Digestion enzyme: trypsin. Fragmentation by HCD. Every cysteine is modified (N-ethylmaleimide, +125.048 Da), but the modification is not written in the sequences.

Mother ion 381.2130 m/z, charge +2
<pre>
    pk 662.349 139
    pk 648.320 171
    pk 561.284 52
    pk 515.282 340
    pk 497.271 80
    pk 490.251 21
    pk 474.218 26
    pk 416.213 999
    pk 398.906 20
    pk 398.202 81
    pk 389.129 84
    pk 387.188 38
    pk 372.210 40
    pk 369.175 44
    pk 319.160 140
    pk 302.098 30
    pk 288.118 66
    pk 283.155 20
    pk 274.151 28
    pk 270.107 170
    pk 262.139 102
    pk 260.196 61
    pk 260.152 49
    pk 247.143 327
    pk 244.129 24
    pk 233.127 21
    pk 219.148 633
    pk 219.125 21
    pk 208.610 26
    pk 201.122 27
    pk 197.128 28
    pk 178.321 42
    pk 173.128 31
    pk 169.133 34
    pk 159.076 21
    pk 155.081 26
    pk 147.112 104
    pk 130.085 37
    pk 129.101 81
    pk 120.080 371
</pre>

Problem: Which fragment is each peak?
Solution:
  147.112 y1
  262.139 y2
  319.160 y3
  416.213 y4
  208.610 y4++
  515.282 y5
  662.349 y6
  247.143 b2
  129.101 y1-H2O
  130.085 y1-NH3
  244.129 y2-H2O
  398.202 y4-H2O
  497.271 y5-H2O
  219.148 a2
  372.210 parent-H2O++
  155.081 internal PG
  169.133 internal VP-CO
  197.128 internal VP
  270.107 internal PGD
  369.175 internal VPGD
  120.080 Imm-F

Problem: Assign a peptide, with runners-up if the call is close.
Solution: VFVPGDK [0.99]

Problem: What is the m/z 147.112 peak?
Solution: m/z 147.112 is labelled y1, which refers to the last residue (K), charge 1+.